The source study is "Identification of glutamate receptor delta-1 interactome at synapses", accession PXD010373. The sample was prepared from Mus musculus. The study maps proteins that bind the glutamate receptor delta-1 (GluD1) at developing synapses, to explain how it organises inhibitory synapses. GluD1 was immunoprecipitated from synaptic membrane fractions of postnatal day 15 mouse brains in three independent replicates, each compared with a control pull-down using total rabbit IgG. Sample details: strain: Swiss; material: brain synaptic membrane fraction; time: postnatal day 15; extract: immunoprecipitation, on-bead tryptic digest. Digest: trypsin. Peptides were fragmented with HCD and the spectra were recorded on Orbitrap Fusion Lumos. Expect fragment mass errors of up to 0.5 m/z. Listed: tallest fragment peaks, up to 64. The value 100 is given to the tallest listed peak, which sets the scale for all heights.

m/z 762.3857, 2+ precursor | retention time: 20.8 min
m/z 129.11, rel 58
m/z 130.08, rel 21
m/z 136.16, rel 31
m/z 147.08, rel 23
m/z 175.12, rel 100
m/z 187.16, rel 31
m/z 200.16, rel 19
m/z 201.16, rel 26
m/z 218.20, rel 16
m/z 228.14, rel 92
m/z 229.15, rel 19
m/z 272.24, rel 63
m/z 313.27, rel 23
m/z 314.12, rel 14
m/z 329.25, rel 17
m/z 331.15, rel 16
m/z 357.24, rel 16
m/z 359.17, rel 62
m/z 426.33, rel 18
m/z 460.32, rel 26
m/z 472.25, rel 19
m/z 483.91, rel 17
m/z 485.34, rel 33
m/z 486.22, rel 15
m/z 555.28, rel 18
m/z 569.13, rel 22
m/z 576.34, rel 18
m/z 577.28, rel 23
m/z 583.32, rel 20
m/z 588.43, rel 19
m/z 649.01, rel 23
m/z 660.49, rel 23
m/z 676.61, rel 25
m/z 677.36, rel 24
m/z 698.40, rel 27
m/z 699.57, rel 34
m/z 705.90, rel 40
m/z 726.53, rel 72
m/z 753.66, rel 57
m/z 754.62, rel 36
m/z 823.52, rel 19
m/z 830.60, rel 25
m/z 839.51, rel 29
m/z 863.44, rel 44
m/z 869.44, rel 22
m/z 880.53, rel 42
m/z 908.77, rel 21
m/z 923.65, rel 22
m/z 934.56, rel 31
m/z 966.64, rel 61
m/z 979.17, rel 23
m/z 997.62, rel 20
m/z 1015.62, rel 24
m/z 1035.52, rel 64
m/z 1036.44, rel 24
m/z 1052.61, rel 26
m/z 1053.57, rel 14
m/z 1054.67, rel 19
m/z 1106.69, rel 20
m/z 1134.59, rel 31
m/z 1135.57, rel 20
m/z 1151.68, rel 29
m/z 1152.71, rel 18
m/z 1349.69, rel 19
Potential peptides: {"INMLTAGYAERER": 0.99}
PTMs: none
Monoisotopic mass: 1522.7562 Da
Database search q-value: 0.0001
Precursor neutral mass: 1522.757 Da
Ion assignments:
m/z 129.11, rel 58, ann ?
m/z 130.08, rel 21, ann ?
m/z 136.16, rel 31, ann Imm-Y
m/z 147.08, rel 23, ann ?
m/z 175.12, rel 100, ann y1
m/z 187.16, rel 31, ann ?
m/z 200.16, rel 19, ann a2
m/z 201.16, rel 26, ann ?
m/z 218.20, rel 16, ann ?
m/z 228.14, rel 92, ann b2
m/z 229.15, rel 19, ann ?
m/z 272.24, rel 63, ann ?
m/z 313.27, rel 23, ann ?
m/z 314.12, rel 14, ann ?
m/z 329.25, rel 17, ann ?
m/z 331.15, rel 16, ann a3
m/z 357.24, rel 16, ann ?
m/z 359.17, rel 62, ann b3
m/z 426.33, rel 18, ann ?
m/z 460.32, rel 26, ann y3
m/z 472.25, rel 19, ann b4
m/z 483.91, rel 17, ann ?
m/z 485.34, rel 33, ann ?
m/z 486.22, rel 15, ann ?
m/z 555.28, rel 18, ann b5-H2O
m/z 569.13, rel 22, ann ?
m/z 576.34, rel 18, ann ?
m/z 577.28, rel 23, ann ?
m/z 583.32, rel 20, ann y10++
m/z 588.43, rel 19, ann ?
m/z 649.01, rel 23, ann y11++
m/z 660.49, rel 23, ann y5
m/z 676.61, rel 25, ann ?
m/z 677.36, rel 24, ann ?
m/z 698.40, rel 27, ann ?
m/z 699.57, rel 34, ann ?
m/z 705.90, rel 40, ann y12++
m/z 726.53, rel 72, ann ?
m/z 753.66, rel 57, ann p-H2O++
m/z 754.62, rel 36, ann ?
m/z 823.52, rel 19, ann y6
m/z 830.60, rel 25, ann ?
m/z 839.51, rel 29, ann ?
m/z 863.44, rel 44, ann y7-NH3
m/z 869.44, rel 22, ann ?
m/z 880.53, rel 42, ann y7
m/z 908.77, rel 21, ann ?
m/z 923.65, rel 22, ann ?
m/z 934.56, rel 31, ann ?
m/z 966.64, rel 61, ann ?
m/z 979.17, rel 23, ann ?
m/z 997.62, rel 20, ann ?
m/z 1015.62, rel 24, ann ?
m/z 1035.52, rel 64, ann y9-NH3
m/z 1036.44, rel 24, ann y9-NH3 13C
m/z 1052.61, rel 26, ann y9
m/z 1053.57, rel 14, ann y9 13C
m/z 1054.67, rel 19, ann ?
m/z 1106.69, rel 20, ann ?
m/z 1134.59, rel 31, ann ?
m/z 1135.57, rel 20, ann ?
m/z 1151.68, rel 29, ann ?
m/z 1152.71, rel 18, ann ?
m/z 1349.69, rel 19, ann b12